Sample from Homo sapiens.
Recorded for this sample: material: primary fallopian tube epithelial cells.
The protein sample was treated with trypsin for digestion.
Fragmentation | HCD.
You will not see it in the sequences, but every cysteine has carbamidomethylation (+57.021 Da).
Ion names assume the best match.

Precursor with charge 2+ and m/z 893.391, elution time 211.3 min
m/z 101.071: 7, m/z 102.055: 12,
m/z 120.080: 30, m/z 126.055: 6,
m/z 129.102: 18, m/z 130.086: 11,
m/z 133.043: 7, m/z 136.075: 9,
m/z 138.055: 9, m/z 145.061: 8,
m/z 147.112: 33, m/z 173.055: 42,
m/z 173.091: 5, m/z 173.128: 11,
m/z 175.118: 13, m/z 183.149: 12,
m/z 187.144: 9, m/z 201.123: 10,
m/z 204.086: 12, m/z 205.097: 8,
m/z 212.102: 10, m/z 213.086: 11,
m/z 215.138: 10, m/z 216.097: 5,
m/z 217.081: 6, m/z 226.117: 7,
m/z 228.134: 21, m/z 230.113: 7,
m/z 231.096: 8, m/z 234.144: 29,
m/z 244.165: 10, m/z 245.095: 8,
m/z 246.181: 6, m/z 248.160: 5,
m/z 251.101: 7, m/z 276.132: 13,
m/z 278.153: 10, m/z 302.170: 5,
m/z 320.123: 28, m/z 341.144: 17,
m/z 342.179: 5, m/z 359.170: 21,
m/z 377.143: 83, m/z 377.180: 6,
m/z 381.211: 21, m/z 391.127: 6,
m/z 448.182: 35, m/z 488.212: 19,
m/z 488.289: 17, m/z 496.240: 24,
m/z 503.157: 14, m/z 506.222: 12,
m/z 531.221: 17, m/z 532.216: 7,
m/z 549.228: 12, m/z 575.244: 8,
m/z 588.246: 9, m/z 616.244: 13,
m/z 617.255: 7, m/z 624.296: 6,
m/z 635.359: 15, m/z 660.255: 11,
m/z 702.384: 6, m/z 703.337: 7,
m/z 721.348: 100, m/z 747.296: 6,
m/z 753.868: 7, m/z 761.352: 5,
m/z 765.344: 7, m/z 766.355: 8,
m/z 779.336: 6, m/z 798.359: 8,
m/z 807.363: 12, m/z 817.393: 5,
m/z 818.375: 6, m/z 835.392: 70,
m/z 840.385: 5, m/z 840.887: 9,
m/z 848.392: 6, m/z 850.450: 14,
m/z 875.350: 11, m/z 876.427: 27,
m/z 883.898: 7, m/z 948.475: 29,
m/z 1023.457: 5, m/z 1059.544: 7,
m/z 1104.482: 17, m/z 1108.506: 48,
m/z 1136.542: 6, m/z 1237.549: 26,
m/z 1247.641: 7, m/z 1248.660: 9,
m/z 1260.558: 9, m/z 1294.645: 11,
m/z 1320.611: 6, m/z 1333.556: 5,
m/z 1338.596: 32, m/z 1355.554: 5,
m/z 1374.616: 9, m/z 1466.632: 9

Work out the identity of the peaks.
147.112 y_1
234.144 y_2
381.211 y_3
496.240 y_4
624.296 y_5
721.348 y_6
835.392 y_7
948.475 y_8
1108.506 y_9
1237.549 y_10
1338.596 y_11
807.363 y_14 2+
173.055 b_1
320.123 b_2
377.143 b_3
448.182 b_4
549.228 b_5
129.102 y_1-H2O
130.086 y_1-NH3
703.337 y_6-H2O
798.359 y_14-H2O 2+
531.221 b_5-H2O
660.255 b_6-H2O
145.061 a_1
173.091 internal AT
205.097 internal FG
212.102 internal NP
213.086 internal TE-H2O
226.117 internal PQ
228.134 internal IN
230.113 internal GAT
231.096 internal TE
276.132 internal FGA
341.144 internal PQD
377.180 internal FGAT
391.127 internal TEC
488.212 internal PQDF
575.244 internal PQDFS
101.071 imm(Q)
102.055 imm(E)
120.080 imm(F)
133.043 imm(C(cam))

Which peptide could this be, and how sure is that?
{"(+43.01)-EFGATECINPQDFSK": "almost certain"}